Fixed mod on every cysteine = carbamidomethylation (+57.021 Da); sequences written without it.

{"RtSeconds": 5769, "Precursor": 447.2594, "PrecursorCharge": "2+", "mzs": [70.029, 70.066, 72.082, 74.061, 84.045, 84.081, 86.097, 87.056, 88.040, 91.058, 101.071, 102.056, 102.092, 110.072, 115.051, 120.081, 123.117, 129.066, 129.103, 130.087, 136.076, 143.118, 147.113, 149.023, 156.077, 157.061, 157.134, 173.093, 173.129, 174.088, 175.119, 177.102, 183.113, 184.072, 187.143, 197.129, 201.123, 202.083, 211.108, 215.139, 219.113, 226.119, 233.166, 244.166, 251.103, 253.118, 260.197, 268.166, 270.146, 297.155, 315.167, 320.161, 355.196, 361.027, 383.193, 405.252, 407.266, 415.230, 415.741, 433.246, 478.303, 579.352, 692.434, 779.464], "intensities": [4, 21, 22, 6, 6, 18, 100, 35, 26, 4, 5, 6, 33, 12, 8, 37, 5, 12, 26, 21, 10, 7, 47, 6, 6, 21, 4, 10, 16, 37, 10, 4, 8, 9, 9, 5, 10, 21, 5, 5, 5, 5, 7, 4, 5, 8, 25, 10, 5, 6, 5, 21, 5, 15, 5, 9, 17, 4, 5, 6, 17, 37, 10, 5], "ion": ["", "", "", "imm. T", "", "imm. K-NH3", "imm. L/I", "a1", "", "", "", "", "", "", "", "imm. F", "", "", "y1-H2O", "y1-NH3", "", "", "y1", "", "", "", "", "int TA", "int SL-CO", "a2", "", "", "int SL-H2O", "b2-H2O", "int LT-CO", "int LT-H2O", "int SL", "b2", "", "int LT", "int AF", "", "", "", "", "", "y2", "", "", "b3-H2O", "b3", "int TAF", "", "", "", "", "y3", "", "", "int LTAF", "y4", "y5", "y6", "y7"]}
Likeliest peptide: NSLTAFIK [0.99]
Modified residues: none
Monoisotopic mass: 892.5018 Da
Matched intensity: 64%
Backbone bonds with an ion: 7 of 7
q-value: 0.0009
Species: Caenorhabditis elegans
Stretches of unproven order: none

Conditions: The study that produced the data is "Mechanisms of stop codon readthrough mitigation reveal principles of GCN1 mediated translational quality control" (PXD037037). Species listed for the study: Caenorhabditis elegans and Homo sapiens. Digested with trypsin. The peptide ions were fragmented by HCD; the mass spectrometer was Q Exactive HF.